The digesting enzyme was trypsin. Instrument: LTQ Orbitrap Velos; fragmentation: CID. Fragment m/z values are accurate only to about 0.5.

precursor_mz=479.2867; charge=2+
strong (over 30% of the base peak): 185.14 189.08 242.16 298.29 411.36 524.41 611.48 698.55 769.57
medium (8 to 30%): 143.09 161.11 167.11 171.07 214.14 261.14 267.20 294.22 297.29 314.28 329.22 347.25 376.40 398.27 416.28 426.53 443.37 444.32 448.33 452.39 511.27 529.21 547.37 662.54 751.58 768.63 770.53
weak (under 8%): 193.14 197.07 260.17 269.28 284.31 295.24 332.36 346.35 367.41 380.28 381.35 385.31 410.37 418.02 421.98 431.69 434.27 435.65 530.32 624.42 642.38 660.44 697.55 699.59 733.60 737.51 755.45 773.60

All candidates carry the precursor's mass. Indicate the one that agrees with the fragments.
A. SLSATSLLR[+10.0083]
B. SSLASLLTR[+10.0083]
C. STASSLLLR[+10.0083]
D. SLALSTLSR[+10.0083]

C; STASSLLLR[+10.0083]. b and y ions with a match: 7 for A, 3 for B, 16 for C and 4 for D.

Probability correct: 0.90
Fragment assignments:
161.11: a(2)
167.11: y(1)-H2O
171.07: b(2)-H2O
185.14: y(1)
189.08: b(2)
242.16: b(3)-H2O
260.17: b(3)
298.29: y(2)
329.22: b(4)-H2O
347.25: b(4)
385.31: y(7)++
411.36: y(3)
416.28: b(5)-H2O
434.27: b(5)
524.41: y(4)
547.37: b(6)
611.48: y(5)
642.38: b(7)-H2O
660.44: b(7)
698.55: y(6)
699.59: y(6) isotope
751.58: y(7)-H2O
755.45: b(8)-H2O
769.57: y(7)
770.53: y(7) isotope
773.60: b(8)